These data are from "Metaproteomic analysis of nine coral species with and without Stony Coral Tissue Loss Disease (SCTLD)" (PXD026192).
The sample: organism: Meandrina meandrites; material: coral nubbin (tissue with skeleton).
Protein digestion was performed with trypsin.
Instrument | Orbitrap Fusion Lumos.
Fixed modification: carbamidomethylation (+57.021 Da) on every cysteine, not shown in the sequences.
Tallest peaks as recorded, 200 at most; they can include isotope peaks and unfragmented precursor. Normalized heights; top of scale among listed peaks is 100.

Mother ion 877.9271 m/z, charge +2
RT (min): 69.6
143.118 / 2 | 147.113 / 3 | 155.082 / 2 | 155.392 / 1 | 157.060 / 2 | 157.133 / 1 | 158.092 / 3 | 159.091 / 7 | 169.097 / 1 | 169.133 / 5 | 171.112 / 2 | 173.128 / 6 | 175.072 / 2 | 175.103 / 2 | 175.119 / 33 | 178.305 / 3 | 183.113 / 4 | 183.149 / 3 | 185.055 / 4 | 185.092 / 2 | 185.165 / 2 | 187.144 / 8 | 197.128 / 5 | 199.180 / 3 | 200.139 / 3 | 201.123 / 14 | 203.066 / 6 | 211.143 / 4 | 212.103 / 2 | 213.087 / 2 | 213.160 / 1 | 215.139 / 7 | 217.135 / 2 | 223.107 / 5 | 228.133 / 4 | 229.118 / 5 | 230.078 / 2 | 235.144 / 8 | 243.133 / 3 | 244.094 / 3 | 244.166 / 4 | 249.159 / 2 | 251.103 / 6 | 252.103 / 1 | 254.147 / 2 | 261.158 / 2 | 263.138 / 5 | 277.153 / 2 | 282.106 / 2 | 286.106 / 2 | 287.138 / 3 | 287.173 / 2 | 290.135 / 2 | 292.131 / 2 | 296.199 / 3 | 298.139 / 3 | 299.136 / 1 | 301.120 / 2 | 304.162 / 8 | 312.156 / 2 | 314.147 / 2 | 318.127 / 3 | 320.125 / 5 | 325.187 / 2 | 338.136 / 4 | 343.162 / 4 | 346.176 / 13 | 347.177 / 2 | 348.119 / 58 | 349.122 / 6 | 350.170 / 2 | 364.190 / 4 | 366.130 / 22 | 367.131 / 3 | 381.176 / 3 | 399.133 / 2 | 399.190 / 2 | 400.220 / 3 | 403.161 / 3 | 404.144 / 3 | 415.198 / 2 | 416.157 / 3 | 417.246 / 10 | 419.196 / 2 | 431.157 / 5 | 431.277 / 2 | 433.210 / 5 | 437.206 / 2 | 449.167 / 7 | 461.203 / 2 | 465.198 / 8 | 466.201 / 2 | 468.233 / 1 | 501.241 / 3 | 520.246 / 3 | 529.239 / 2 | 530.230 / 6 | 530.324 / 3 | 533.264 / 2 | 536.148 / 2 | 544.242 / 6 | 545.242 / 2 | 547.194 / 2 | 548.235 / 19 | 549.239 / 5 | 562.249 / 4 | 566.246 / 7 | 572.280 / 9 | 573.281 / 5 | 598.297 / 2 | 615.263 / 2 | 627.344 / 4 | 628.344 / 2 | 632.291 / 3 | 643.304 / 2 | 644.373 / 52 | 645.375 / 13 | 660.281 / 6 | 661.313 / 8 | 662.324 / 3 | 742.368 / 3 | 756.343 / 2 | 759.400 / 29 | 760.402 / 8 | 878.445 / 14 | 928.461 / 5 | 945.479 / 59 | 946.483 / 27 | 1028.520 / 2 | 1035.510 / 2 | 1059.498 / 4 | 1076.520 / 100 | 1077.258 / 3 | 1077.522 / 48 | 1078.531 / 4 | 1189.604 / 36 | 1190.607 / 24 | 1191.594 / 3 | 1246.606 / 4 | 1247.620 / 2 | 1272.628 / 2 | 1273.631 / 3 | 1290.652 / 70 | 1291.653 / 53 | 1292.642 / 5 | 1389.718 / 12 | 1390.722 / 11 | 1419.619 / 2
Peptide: DSYVTIMWDNIIER
Match probability: 99%
Chemical formula: C78H119N19O25S; Calculated monoisotopic mass: 1753.8345 Da; Bonds covered: 12 of 13; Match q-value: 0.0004; Residues whose order the peaks leave open: D1-S2
Annotation: y1-NH3 158.092, imm W 159.091, internal VT-CO 173.128, a2 175.072, y1 175.119, internal VT-H2O 183.113, b2-H2O 185.055, internal TI-CO 187.144, internal TI-H2O 197.128, internal NI-CO 200.139, internal VT 201.123, b2 203.066, internal TI 215.139, internal SY-CO 223.107, internal NI 228.133, internal DN 230.078, internal YV-CO 235.144, internal IE 243.133, internal SY 251.103, internal YV 263.138, y2-NH3 287.138, internal MW-CO 290.135, y2 304.162, internal MW 318.127, a3 338.136, internal DNI 343.162, internal YVT-H2O 346.176, internal YVT-H2O isotope 347.177, b3-H2O 348.119, b3-H2O isotope 349.122, internal SYV 350.170, internal YVT 364.190, b3 366.130, b3 isotope 367.131, y3-NH3 400.220, internal WDN 416.157, y3 417.246, a4 437.206, b4 465.198, b4 isotope 466.201, internal WDNI 529.239, y4 530.324, internal MWDN 547.194, b5-H2O 548.235, b5-H2O isotope 549.239, b5 566.246, y5-NH3 627.344, y5-NH3 isotope 628.344, y5 644.373, y5 isotope 645.375, y6-NH3 742.368, y6 759.400, y6 isotope 760.402, y7-NH3 928.461, y7 945.479, y7 isotope 946.483, y8-NH3 1059.498, y8 1076.520, y8 isotope 1077.522, y8 2nd isotope 1078.531, y9 1189.604, y9 isotope 1190.607, y10-NH3 1273.631, y10 1290.652, y10 isotope 1291.653, y11 1389.718, y11 isotope 1390.722